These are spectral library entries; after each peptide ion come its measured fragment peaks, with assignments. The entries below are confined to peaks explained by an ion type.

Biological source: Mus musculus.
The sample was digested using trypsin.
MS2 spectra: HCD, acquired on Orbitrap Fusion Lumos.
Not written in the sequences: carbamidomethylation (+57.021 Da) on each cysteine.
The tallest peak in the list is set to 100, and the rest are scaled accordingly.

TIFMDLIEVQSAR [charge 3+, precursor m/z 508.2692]
120.08; 21 Imm-F
158.09; 6 y1-NH3
175.12; 22 y1
187.14; 81 a2
215.14; 22 b2
222.12; 8 y4-H2O++
243.13; 9 internal-IE
246.15; 7 y2
333.19; 41 y3
360.16; 7 internal-MDL
394.14; 43 internal-FMD
443.24; 9 y4-H2O
444.22; 18 y4-NH3
461.25; 63 y4
560.31; 69 y5
608.27; 15 b5
671.35; 22 y6-H2O
689.36; 100 y6
721.35; 12 b6
802.44; 16 y7
1030.56; 17 y9
How sure: firm, 99%

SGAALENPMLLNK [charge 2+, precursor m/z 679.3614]
129.10; 18 y1-H2O
130.09; 9 y1-NH3
145.06; 28 b2
147.11; 22 y1
157.13; 10 internal-AL-CO
185.13; 9 internal-AL
198.09; 8 b3-H2O
199.18; 18 internal-LL-CO
216.10; 100 b3
227.18; 8 internal-LL
228.13; 9 internal-LN
243.13; 8 internal-LE
244.13; 7 y2-NH3
259.14; 16 a4
261.16; 35 y2
269.12; 12 b4-H2O
287.13; 58 b4
342.18; 16 internal-PML
343.14; 7 internal-NPM
357.18; 8 internal-LEN
372.22; 17 a5
374.24; 33 y3
382.21; 12 b5-H2O
400.22; 19 b5
456.23; 7 internal-NPML
472.19; 7 internal-ENPM
487.32; 22 y4
715.42; 79 y6
812.43; 7 y7-NH3
829.46; 54 y7
940.49; 9 y8-H2O
958.50; 71 y8
1071.59; 45 y9
1142.62; 17 y10
How sure: firm, 99%